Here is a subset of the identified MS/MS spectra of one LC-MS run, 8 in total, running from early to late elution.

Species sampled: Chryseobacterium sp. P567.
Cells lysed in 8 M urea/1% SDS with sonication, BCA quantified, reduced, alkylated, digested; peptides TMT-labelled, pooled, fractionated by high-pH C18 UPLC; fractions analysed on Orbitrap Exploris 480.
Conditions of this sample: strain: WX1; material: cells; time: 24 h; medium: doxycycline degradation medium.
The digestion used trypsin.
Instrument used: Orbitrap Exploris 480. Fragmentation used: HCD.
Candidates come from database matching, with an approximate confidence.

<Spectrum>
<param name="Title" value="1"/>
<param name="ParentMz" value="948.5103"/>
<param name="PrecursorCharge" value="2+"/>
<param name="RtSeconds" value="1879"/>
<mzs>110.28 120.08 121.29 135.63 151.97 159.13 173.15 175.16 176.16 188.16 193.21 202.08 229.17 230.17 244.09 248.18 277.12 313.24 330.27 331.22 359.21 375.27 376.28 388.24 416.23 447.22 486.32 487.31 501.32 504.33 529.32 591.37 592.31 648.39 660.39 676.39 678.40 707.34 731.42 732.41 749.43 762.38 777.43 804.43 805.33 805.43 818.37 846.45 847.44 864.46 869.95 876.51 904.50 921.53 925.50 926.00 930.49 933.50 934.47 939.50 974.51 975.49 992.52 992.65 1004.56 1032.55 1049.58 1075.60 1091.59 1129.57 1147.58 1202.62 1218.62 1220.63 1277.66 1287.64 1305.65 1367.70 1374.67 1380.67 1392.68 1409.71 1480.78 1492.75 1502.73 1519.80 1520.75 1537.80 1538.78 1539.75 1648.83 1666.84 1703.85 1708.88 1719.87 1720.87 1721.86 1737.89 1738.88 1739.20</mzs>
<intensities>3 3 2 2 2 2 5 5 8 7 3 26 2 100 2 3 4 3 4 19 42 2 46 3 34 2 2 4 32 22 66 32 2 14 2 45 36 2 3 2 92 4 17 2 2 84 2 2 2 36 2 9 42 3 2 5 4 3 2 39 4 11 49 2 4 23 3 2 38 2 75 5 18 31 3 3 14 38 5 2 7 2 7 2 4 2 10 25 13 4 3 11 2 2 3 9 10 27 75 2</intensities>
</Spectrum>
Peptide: (tmt)-EGLFEVQDASSQK(tmt)
How sure: 99%
Formula: C77[13C]8H136N18[15N]2O28
Calculated mass: 1895.0042 Da
Intensity explained: 81%
Bond coverage: 12 of 12
Stretches of unproven order: none
Annotation: 120.08 imm F; 230.17 cleaved tag; 244.09 internal-QD; 277.12 internal-FE; 331.22 a(1)+; 359.21 b(1)+; 376.28 y(1)+; 388.24 a(2)+; 416.23 b(2)+; 447.22 internal-GLFE; 486.32 y(2)-H2O+; 487.31 y(2)-NH3+; 501.32 a(3)+; 504.33 y(2)+; 529.32 b(3)+; 591.37 y(3)+; 648.39 a(4)+; 660.39 y(4)-H2O+; 676.39 b(4)+; 678.40 y(4)+; 731.42 y(5)-H2O+; 732.41 y(5)-NH3+; 749.43 y(5)+; 777.43 a(5)+; 805.43 b(5)+; 846.45 y(6)-H2O+; 847.44 y(6)-NH3+; 864.46 y(6)+; 876.51 a(6)+; 904.50 b(6)+; 939.50 parent-H2O++; 974.51 y(7)-H2O+; 975.49 y(7)-NH3+; 992.52 y(7)+; 1004.56 a(7)+; 1032.55 b(7)+; 1091.59 y(8)+; 1129.57 b(8)-H2O+; 1147.58 b(8)+; 1202.62 y(9)-H2O+; 1218.62 b(9)+; 1220.63 y(9)+; 1277.66 a(10)+; 1287.64 b(10)-H2O+; 1305.65 b(10)+; 1367.70 y(10)+; 1374.67 b(11)-H2O+; 1392.68 b(11)+; 1480.78 y(11)+; 1492.75 a(12)+; 1502.73 b(12)-H2O+; 1519.80 y(12)-H2O+; 1520.75 b(12)+; 1537.80 y(12)+

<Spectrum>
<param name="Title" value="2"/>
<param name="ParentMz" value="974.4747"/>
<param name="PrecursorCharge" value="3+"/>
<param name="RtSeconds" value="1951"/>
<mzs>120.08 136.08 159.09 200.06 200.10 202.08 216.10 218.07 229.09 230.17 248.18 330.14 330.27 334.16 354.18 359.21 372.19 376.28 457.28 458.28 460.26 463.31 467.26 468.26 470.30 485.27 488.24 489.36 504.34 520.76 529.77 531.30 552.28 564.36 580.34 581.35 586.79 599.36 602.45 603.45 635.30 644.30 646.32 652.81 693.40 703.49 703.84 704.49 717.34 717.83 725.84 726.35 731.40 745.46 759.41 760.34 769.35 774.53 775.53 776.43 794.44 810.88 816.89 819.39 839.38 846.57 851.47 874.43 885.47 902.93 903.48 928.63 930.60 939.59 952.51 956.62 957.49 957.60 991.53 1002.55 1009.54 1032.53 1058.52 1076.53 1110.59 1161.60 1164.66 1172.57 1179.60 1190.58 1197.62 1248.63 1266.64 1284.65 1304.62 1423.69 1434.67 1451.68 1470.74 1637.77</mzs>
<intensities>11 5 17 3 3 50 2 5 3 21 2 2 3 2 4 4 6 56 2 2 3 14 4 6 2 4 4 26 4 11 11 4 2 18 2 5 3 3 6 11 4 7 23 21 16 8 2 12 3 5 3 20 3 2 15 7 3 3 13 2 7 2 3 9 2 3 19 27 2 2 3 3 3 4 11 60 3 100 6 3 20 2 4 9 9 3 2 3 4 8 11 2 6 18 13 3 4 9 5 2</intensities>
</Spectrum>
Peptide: (tmt)-ETADIDTTNNFWSSTGTGTETSK(tmt)
How sure: 99%
Formula: C118[13C]8H195N29[15N]2O48
Calculated mass: 2920.3980 Da
Intensity explained: 44%
Bond coverage: 21 of 22
From protein: M1 family peptidase (EU348_06215, A0A411DKA6)
Location: 743-765
Stretches of unproven order: none
Annotation: 120.08 imm F; 159.09 imm W; 216.10 internal-TN; 229.09 internal-NN; 230.17 cleaved tag; 330.14 internal-TNN; 334.16 internal-FW; 359.21 b(1)+; 376.28 y(1)+; 460.26 b(2)+; 463.31 y(2)+; 531.30 b(3)+; 564.36 y(3)+; 646.32 b(4)+; 693.40 y(4)+; 759.41 b(5)+; 776.43 y(5)-H2O+; 794.44 y(5)+; 851.47 y(6)+; 874.43 b(6)+; 952.51 y(7)+; 991.53 y(8)-H2O+; 1009.54 y(8)+; 1058.52 b(8)-H2O+; 1076.53 b(8)+; 1110.59 y(9)+; 1172.57 b(9)-H2O+; 1179.60 y(10)-H2O+; 1190.58 b(9)+; 1197.62 y(10)+; 1266.64 y(11)-H2O+; 1284.65 y(11)+; 1304.62 b(10)+; 1423.69 a(11)+; 1434.67 b(11)-NH3+; 1451.68 b(11)+; 1470.74 y(12)+; 1637.77 b(12)+

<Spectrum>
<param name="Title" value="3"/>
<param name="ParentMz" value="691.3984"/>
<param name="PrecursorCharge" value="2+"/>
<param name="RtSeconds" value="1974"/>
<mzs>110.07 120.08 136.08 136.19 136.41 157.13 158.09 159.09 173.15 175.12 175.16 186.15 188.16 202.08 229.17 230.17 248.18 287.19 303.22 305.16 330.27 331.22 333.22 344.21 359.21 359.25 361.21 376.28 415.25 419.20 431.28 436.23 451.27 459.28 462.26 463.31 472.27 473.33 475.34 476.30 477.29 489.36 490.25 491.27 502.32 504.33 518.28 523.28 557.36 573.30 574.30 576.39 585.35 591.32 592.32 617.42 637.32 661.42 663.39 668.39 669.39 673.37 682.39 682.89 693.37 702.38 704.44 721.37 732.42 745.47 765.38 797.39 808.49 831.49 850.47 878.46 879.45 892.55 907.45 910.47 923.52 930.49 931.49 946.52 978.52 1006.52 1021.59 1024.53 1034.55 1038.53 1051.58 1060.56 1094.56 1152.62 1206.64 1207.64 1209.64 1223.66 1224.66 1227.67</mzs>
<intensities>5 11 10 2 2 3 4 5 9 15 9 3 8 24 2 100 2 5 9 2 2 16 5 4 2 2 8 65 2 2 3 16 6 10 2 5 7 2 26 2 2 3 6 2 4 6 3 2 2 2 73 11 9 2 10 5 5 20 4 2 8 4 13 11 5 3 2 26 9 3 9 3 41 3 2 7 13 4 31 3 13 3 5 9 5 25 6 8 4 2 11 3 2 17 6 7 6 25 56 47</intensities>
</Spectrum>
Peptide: (tmt)-TQDFWVK(tmt)
How sure: 99%
Formula: C60[13C]8H102N12[15N]2O16
Calculated mass: 1380.7807 Da
Intensity explained: 51%
Bond coverage: 6 of 6
From protein: TetR/AcrR family transcriptional regulator (EU348_01020, A0A411DHK0)
Location: 69-75
Stretches of unproven order: none
Annotation: 120.08 imm F; 159.09 imm W; 230.17 cleaved tag; 303.22 a(1)+; 331.22 b(1)+; 359.25 y(1)-NH3+; 376.28 y(1)+; 431.28 a(2)+; 459.28 b(2)+; 462.26 y(5)++; 475.34 y(2)+; 574.30 b(3)+; 661.42 y(3)+; 682.39 parent-H2O++; 682.89 parent-NH3++; 693.37 a(4)+; 721.37 b(4)+; 808.49 y(4)+; 879.45 a(5)+; 907.45 b(5)+; 923.52 y(5)+; 978.52 a(6)+; 1006.52 b(6)+; 1034.55 y(6)-NH3+; 1051.58 y(6)+

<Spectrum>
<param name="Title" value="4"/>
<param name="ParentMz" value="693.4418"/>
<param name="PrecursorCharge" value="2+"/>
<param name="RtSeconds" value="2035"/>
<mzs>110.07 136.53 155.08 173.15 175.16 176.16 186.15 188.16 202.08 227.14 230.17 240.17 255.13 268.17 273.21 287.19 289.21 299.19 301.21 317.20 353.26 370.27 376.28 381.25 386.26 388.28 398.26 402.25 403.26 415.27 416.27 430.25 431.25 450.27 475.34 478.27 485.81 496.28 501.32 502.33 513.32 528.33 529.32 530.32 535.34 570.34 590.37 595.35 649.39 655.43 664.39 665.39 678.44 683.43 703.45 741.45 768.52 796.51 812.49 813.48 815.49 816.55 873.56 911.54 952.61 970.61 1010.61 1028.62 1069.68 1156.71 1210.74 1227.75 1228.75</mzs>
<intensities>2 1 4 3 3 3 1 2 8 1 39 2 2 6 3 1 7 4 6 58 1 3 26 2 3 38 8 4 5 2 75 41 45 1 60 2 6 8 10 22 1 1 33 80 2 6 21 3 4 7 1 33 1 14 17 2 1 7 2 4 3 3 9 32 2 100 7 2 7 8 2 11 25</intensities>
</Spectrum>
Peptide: (tmt)-SVPGIIDVK(tmt)
How sure: 99%
Formula: C58[13C]8H114N12[15N]2O17
Calculated mass: 1384.8695 Da
Intensity explained: 59%
Bond coverage: 8 of 8
Stretches of unproven order: none
Annotation: 155.08 internal-PG; 230.17 cleaved tag; 268.17 internal-PGI; 289.21 a(1)+; 317.20 b(1)+; 376.28 y(1)+; 381.25 internal-PGII; 388.28 a(2)+; 398.26 b(2)-H2O+; 416.27 b(2)+; 475.34 y(2)+; 485.81 y(7)++; 496.28 internal-PGIID; 513.32 b(3)+; 535.34 y(8)++; 570.34 b(4)+; 590.37 y(3)+; 595.35 internal-PGIIDV; 655.43 a(5)+; 683.43 b(5)+; 703.45 y(4)+; 768.52 a(6)+; 796.51 b(6)+; 816.55 y(5)+; 873.56 y(6)+; 911.54 b(7)+; 952.61 y(7)-H2O+; 970.61 y(7)+; 1010.61 b(8)+; 1069.68 y(8)+

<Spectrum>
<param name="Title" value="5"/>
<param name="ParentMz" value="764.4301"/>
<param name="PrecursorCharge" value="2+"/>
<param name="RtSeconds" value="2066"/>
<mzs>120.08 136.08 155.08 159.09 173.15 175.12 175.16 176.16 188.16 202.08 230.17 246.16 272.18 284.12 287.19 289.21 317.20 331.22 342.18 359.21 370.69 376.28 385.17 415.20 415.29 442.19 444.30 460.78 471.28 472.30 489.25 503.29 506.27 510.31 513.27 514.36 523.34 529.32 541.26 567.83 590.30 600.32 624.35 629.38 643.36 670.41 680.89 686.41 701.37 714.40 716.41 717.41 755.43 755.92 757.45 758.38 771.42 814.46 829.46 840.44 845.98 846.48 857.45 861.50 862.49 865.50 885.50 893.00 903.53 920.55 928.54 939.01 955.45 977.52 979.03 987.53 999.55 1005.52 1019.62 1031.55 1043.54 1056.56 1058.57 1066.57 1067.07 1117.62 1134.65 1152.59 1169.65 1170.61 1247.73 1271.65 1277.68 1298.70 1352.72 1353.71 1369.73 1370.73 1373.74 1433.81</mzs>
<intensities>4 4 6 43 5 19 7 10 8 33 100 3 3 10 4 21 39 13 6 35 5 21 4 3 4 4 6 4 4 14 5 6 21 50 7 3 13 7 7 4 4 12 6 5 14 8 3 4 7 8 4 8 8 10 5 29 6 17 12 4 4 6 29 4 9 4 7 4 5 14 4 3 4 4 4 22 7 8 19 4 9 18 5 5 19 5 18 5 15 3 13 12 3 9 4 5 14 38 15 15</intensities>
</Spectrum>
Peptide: (tmt)-EIGNAGSFFK(tmt)
How sure: 99%
Formula: C65[13C]8H112N14[15N]2O19
Calculated mass: 1526.8499 Da
Intensity explained: 32%
Bond coverage: 9 of 9
From protein: UDP-N-acetylenolpyruvoylglucosamine reductase (murB, A0A411DK65)
Location: 231-240
Stretches of unproven order: none
Annotation: 120.08 imm F; 230.17 cleaved tag; 331.22 a(1)+; 359.21 b(1)+; 376.28 y(1)+; 444.30 a(2)+; 472.30 b(2)+; 523.34 y(2)+; 529.32 b(3)+; 643.36 b(4)+; 670.41 y(3)+; 686.41 a(5)+; 714.40 b(5)+; 755.43 parent-H2O++; 755.92 parent-NH3++; 757.45 y(4)+; 771.42 b(6)+; 814.46 y(5)+; 840.44 b(7)-H2O+; 885.50 y(6)+; 977.52 a(8)+; 999.55 y(7)+; 1005.52 b(8)+; 1056.56 y(8)+; 1152.59 b(9)+; 1169.65 y(9)+

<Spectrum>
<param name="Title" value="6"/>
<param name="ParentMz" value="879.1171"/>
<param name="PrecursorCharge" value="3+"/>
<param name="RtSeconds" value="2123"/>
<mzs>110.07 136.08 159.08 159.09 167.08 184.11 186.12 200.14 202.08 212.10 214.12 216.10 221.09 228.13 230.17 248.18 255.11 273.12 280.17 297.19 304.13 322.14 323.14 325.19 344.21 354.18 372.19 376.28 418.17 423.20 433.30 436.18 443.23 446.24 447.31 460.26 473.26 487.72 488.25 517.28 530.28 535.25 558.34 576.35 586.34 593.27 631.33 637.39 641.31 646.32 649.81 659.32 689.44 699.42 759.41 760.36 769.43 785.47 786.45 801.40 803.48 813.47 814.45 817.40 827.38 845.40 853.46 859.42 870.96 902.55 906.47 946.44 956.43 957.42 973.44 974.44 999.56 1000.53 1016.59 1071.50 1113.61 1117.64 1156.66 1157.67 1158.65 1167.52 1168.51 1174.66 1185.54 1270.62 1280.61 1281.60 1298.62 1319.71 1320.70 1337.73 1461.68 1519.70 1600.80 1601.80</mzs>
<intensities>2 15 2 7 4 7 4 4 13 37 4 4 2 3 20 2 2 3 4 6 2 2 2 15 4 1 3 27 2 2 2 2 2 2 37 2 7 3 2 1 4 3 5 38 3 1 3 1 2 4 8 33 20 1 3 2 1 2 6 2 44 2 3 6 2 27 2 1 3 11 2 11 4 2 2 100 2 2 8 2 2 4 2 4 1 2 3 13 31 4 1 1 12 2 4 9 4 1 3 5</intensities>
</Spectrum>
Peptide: (tmt)-NEGEWEPNIYGTNVNLEAK(tmt)
How sure: 99%
Formula: C111[13C]8H181N27[15N]2O38
Calculated mass: 2634.3331 Da
Intensity explained: 86%
Bond coverage: 18 of 18
From protein: 1,4-alpha-glucan branching enzyme GlgB (glgB, A0A411DKY0)
Location: 329-347
Stretches of unproven order: none
Annotation: 136.08 imm Y; 159.08 internal-GT; 159.09 imm W; 184.11 internal-PN-CO; 186.12 internal-NV-CO; 200.14 internal-NI-CO; 212.10 internal-PN; 214.12 internal-NV; 216.10 internal-TN; 221.09 internal-YG; 228.13 internal-NI; 230.17 cleaved tag; 255.11 internal-GTN-H2O; 273.12 internal-GTN; 280.17 y(3)-NH3++; 304.13 internal-YGT-H2O; 322.14 internal-YGT; 325.19 internal-PNI; 344.21 b(1)+; 372.19 internal-GTNV; 376.28 y(1)+; 436.18 internal-YGTN; 447.31 y(2)+; 473.26 b(2)+; 530.28 b(3)+; 558.34 y(3)-H2O+; 576.35 y(3)+; 631.33 a(4)+; 641.31 b(4)-H2O+; 646.32 internal-PNIYGT; 659.32 b(4)+; 689.44 y(4)+; 785.47 y(5)-H2O+; 786.45 y(5)-NH3+; 803.48 y(5)+; 817.40 a(5)+; 827.38 b(5)-H2O+; 845.40 b(5)+; 902.55 y(6)+; 946.44 a(6)+; 956.43 b(6)-H2O+; 957.42 b(6)-NH3+; 974.44 b(6)+; 999.56 y(7)-NH3+; 1016.59 y(7)+; 1071.50 b(7)+; 1117.64 y(8)+; 1167.52 b(8)-H2O+; 1168.51 b(8)-NH3+; 1174.66 y(9)+; 1185.54 b(8)+; 1270.62 a(9)+; 1280.61 b(9)-H2O+; 1281.60 b(9)-NH3+; 1298.62 b(9)+; 1319.71 y(10)-H2O+; 1320.70 y(10)-NH3+; 1337.73 y(10)+; 1461.68 b(10)+

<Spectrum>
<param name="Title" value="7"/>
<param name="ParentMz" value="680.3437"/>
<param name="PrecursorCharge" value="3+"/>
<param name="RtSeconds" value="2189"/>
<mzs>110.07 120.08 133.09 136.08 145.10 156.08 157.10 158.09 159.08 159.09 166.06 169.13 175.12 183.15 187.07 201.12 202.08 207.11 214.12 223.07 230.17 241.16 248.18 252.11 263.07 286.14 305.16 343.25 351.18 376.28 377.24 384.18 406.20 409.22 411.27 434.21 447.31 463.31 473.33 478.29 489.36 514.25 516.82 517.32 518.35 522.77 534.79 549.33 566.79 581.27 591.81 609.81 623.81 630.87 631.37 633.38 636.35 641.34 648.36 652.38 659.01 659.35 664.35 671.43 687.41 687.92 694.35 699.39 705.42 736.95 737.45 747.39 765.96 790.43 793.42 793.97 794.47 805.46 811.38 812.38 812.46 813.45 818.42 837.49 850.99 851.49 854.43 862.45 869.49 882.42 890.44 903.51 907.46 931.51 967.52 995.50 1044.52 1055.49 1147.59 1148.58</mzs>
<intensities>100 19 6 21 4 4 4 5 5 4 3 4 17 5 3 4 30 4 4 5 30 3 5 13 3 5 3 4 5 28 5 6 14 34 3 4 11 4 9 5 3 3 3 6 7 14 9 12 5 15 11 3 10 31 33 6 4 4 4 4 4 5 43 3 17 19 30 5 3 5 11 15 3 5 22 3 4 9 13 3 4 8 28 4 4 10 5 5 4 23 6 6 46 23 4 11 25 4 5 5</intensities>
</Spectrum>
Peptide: (tmt)-FTADM(ox)AIHNVIGDSFR
How sure: 99%
Formula: C87[13C]4H140N23[15N]O27S
Calculated mass: 2038.0145 Da
Intensity explained: 57%
Bond coverage: 13 of 15
Stretches of unproven order: G12-D13, S14-F15
Annotation: 110.07 imm H; 120.08 imm F; 158.09 y(1)-NH3+; 159.08 internal-AD-CO; 175.12 y(1)+; 187.07 internal-AD; 214.12 internal-NV; 230.17 cleaved tag; 252.11 internal-HN; 263.07 internal-DM(ox); 286.14 internal-IGD; 305.16 y(2)-NH3+; 351.18 internal-HNV; 377.24 b(1)+; 409.22 y(3)+; 478.29 b(2)+; 514.25 y(9)-NH3++; 522.77 y(9)++; 549.33 b(3)+; 566.79 b(8)++; 581.27 y(5)+; 623.81 b(9)++; 636.35 a(4)+; 659.01 parent-CH4SO+++; 659.35 parent-CH4SO+++ isotope; 664.35 b(4)+; 694.35 y(6)+; 747.39 b(5)-CH4SO+; 793.42 y(7)+; 811.38 b(5)+; 818.42 b(6)-CH4SO+; 854.43 a(6)+; 882.42 b(6)+; 890.44 y(8)-NH3+; 907.46 y(8)+; 931.51 b(7)-CH4SO+; 967.52 a(7)+; 995.50 b(7)+; 1044.52 y(9)+

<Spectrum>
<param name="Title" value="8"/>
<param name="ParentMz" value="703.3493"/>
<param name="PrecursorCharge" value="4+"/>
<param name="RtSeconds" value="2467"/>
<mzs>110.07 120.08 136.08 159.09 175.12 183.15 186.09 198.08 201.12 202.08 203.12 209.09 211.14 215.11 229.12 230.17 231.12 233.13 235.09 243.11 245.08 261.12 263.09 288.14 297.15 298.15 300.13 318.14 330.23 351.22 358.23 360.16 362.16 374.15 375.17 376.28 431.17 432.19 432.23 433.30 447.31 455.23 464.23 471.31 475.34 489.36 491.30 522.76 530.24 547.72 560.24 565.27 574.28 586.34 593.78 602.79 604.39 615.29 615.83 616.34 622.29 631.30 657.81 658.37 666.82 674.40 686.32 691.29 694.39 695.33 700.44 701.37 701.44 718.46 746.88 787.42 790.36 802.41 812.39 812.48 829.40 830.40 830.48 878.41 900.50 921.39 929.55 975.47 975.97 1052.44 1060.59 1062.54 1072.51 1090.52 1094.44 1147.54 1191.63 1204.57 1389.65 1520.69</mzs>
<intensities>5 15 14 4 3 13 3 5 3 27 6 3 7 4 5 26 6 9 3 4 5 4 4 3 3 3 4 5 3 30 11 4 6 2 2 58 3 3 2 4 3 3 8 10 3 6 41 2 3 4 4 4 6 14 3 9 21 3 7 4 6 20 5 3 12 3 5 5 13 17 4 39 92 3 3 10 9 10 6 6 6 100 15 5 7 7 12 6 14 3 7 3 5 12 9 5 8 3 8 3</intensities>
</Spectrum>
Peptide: (tmt)-QIDDEPYGGGAGMVMMVEPLDK(tmt)
How sure: 99%
Formula: C116[13C]8H198N26[15N]2O39S3
Calculated mass: 2809.3742 Da
Intensity explained: 66%
Bond coverage: 18 of 21
From protein: tRNA (guanine-N(1)-)-methyltransferase (trmD, A0A0N0IX58)
Location: 48-69
Stretches of unproven order: P6-Y7, G10-G12
Annotation: 136.08 imm Y; 183.15 internal-PL-CO; 186.09 internal-GGA; 201.12 internal-ID-CO; 203.12 internal-MV-CO; 211.14 internal-PL; 229.12 internal-ID; 230.17 cleaved tag; 231.12 internal-MV; 233.13 internal-PY-CO; 235.09 internal-MM-CO; 243.11 internal-GGGA; 245.08 internal-DE; 261.12 internal-PY; 263.09 internal-MM; 288.14 internal-GMV; 318.14 internal-PYG; 330.23 a(1)+; 351.22 y(4)++; 358.23 b(1)+; 360.16 internal-MVE; 362.16 internal-MVM; 375.17 internal-PYGG; 376.28 y(1)+; 432.19 internal-PYGGG; 471.31 b(2)+; 491.30 y(2)+; 586.34 b(3)+; 604.39 y(3)+; 701.37 b(4)+; 701.44 y(4)+; 802.41 a(5)+; 812.48 y(5)-H2O+; 830.40 b(5)+; 830.48 y(5)+; 929.55 y(6)+; 1060.59 y(7)+; 1062.54 a(7)+; 1072.51 b(7)-H2O+; 1090.52 b(7)+; 1147.54 b(8)+; 1191.63 y(8)+; 1204.57 b(9)+; 1389.65 b(12)+; 1520.69 b(13)+